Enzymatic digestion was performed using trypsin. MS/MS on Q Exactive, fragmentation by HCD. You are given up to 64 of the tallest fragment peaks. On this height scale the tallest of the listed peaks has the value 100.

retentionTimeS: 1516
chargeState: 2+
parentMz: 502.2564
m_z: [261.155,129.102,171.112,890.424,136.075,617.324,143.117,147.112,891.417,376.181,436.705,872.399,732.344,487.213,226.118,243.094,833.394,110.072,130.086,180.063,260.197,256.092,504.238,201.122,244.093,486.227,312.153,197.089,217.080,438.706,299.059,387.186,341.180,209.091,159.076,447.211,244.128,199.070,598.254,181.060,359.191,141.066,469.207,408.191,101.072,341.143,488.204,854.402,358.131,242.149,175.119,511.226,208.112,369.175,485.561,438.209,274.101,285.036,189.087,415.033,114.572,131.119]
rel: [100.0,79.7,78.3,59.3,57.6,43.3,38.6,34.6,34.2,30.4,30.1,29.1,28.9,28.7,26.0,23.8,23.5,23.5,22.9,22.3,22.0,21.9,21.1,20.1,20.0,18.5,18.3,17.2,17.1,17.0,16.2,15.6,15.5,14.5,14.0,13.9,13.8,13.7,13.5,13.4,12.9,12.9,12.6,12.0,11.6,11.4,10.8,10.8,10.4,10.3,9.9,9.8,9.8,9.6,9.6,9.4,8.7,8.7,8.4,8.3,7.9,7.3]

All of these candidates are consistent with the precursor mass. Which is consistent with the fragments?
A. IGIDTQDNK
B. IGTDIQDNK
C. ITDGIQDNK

B; IGTDIQDNK.

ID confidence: 99%
Interpreted peaks: 101.072 = immonium Q, 129.102 = y1-H2O, 130.086 = y1-NH3, 141.066 = int GT-H2O, 143.117 = a2, 147.112 = y1, 159.076 = int GT, 171.112 = b2, 189.087 = int TD-CO, 199.070 = int TD-H2O, 217.080 = int TD, 242.149 = int IQ, 244.093 = int QD, 244.128 = y2-NH3, 256.092 = int GTD-H2O, 261.155 = y2, 274.101 = int GTD, 358.131 = int QDN, 359.191 = a4, 369.175 = b4-H2O, 376.181 = y3, 387.186 = b4, 408.191 = y7-H2O++, 436.705 = y8-H2O++, 486.227 = y4-H2O, 487.213 = y4-NH3, 504.238 = y4, 617.324 = y5, 732.344 = y6, 833.394 = y7, 872.399 = y8-H2O, 890.424 = y8